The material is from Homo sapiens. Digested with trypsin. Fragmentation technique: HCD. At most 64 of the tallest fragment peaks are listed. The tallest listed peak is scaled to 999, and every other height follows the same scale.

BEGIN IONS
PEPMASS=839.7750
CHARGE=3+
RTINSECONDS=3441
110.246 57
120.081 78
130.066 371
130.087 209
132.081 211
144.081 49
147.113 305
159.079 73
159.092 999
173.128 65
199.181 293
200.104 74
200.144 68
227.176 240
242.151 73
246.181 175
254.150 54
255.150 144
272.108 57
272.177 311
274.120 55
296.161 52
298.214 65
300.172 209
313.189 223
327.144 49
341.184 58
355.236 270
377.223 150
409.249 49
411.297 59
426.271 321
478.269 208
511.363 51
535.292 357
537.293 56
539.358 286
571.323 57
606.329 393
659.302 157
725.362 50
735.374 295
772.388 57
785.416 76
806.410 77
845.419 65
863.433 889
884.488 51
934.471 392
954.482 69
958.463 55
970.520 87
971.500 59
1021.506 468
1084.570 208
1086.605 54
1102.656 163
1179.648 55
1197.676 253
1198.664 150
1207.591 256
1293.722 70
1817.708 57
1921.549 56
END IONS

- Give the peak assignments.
  y1 +K at 147.11, y2 +V at 246.18, y3 +M at 377.22, y4 +T at 478.27, y5 +G at 535.29, y6 +A at 606.33, y7 +E at 735.37, y8 +A at 806.41, y9 +G at 863.43, y10 +A at 934.47, y11 +S at 1021.51, y12 +W at 1207.59, b2 +LL at 227.18, b3 +Q at 355.24, b4 +A at 426.27, b5 +L at 539.36, b10 at 970.52, b11 +N at 1084.57, y1-NH3 at 130.09, y9-H2O at 845.42, b4-NH3 at 409.25, b12-H2O at 1179.65, b13-NH3 at 1293.72, a2 at 199.18, a5 at 511.36, internal-QA at 200.10, internal-LQ at 242.15, internal-LW-CO at 272.18, internal-WS at 274.12, internal-LW at 300.17, internal-LQA at 313.19, immonium W at 159.09

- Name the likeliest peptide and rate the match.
  LLQALSESGANLLWSAGAEAGTMVK
Confidence: 0.99
Next best: n/a

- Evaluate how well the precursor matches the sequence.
  The error is +3.5 ppm, given a calculated m/z of 839.7721.